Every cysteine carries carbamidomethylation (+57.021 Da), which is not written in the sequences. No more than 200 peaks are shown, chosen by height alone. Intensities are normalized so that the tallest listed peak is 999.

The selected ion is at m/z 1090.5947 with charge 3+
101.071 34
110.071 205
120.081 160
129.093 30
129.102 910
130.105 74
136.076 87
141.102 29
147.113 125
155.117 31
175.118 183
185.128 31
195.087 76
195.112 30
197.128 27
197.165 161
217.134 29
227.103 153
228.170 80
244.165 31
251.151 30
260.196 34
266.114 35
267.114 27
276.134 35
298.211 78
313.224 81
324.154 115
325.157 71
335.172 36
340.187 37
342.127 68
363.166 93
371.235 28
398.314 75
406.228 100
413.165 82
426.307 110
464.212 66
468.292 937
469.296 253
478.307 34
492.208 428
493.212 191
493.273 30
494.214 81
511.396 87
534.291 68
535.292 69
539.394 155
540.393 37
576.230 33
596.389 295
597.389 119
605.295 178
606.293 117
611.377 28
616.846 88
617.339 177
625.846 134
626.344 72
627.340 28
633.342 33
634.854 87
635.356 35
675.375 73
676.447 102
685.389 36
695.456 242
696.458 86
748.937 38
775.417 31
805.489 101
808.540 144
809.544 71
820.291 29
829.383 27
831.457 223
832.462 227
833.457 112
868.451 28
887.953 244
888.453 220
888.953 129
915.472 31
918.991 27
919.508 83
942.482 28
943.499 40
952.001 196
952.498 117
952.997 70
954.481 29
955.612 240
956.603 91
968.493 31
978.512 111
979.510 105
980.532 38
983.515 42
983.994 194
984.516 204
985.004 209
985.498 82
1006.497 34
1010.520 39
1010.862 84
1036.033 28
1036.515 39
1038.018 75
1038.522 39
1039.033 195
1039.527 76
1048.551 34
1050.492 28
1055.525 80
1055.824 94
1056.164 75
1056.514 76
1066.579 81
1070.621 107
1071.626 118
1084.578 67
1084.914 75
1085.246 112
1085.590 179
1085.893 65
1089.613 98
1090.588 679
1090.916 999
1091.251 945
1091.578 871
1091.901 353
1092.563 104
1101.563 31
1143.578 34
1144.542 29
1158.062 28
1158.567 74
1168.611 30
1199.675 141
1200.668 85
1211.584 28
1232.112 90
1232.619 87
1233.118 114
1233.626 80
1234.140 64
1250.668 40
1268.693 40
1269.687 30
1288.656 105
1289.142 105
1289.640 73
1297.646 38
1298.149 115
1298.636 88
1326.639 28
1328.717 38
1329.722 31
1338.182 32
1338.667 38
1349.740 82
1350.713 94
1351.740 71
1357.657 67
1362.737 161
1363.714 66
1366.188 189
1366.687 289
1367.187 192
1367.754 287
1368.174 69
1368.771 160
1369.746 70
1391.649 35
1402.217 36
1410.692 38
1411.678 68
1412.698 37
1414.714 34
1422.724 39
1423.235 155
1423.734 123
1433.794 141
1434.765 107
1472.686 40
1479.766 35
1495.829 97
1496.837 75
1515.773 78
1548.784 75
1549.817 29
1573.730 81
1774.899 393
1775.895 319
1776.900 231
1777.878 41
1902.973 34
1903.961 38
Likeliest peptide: KIAILHENFTTVKPEDAYEDFIVKPPVR, 99%
Formula: C152H237N37O43; Monoisotopic mass: 3268.7496 Da; Error: +3.9 ppm; Matched intensity: 61%; Bonds covered: 20 of 27; Taxon: Homo sapiens; Measured neutral mass: 3268.762 Da; Order not fixed by the main ion series: K1-A3, N8-T11, P14-E15, P26-V27
Labelled peaks: 110.071 = imm H; 120.081 = imm F; 136.076 = imm Y; 175.118 = y(1); 185.128 = IA internal; 195.112 = PP internal; 197.128 = PV internal; 227.103 = PE internal; 228.170 = VK internal; 251.151 = LH internal; 298.211 = IAI internal; 313.224 = b(3); 342.127 = PED internal; 363.166 = NFT internal; 371.235 = y(3); 398.314 = a(4); 413.165 = PEDA internal; 426.307 = b(4); 464.212 = NFTT internal; 468.292 = y(4); 469.296 = y(4) 13C; 478.307 = y(8)²⁺; 492.208 = ENFT internal; 493.212 = ENFT internal 13C; 493.273 = ILHE internal; 494.214 = ENFT internal 13C2; 511.396 = a(5); 539.394 = b(5); 540.393 = b(5) 13C; 576.230 = PEDAY internal; 596.389 = y(5); 597.389 = y(5) 13C; 625.846 = b(11)-H2O²⁺; 626.344 = b(11)-H2O²⁺ 13C; 634.854 = b(11)²⁺; 635.356 = b(11)²⁺ 13C; 675.375 = b(12)-H2O²⁺; 676.447 = b(6); 695.456 = y(6); 696.458 = y(6) 13C; 805.489 = b(7); 808.540 = y(7); 809.544 = y(7) 13C; 887.953 = y(15)²⁺; 888.453 = y(15)²⁺ 13C; 888.953 = y(15)²⁺ 13C2; 918.991 = b(16)²⁺; 943.499 = y(16)-NH3²⁺; 952.001 = y(16)²⁺; 952.498 = y(16)²⁺ 13C; 952.997 = y(16)²⁺ 13C2; 955.612 = y(8); 1036.033 = b(18)²⁺; 1070.621 = y(9); 1071.626 = y(9) 13C; 1084.578 = precursor-H2O³⁺; 1084.914 = precursor-H2O³⁺ 13C; 1085.246 = precursor-H2O³⁺ 13C2; 1085.590 = precursor-H2O³⁺ 13C3; 1090.588 = precursor³⁺; 1090.916 = precursor³⁺ 13C; 1091.251 = precursor³⁺ 13C2; 1091.578 = precursor³⁺ 13C3; 1158.062 = b(20)²⁺; 1158.567 = b(20)²⁺ 13C; 1199.675 = y(10); 1268.693 = b(11); 1269.687 = b(11) 13C; 1288.656 = y(22)-H2O²⁺; 1289.142 = y(22)-NH3²⁺; 1289.640 = y(22)-NH3²⁺ 13C; 1297.646 = y(22)²⁺; 1298.149 = y(22)²⁺ 13C; 1349.740 = b(12)-H2O; 1357.657 = y(23)-NH3²⁺; 1362.737 = y(11); 1366.188 = y(23)²⁺; 1366.687 = y(23)²⁺ 13C; 1367.187 = y(23)²⁺ 13C2; 1367.754 = b(12); 1422.724 = y(24)²⁺; 1433.794 = y(12); 1548.784 = y(13); 1774.899 = y(15); 1775.895 = y(15) 13C; 1776.900 = y(15) 13C2; 1902.973 = y(16); 1903.961 = y(16) 13C

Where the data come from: Organism: Homo sapiens. Sample details: run type: fraction series; strain: MHCC97H; material: cells; health: hepatocellular carcinoma; method: Q Exactive, data-dependent LC-MS/MS. Fragmentation used: HCD.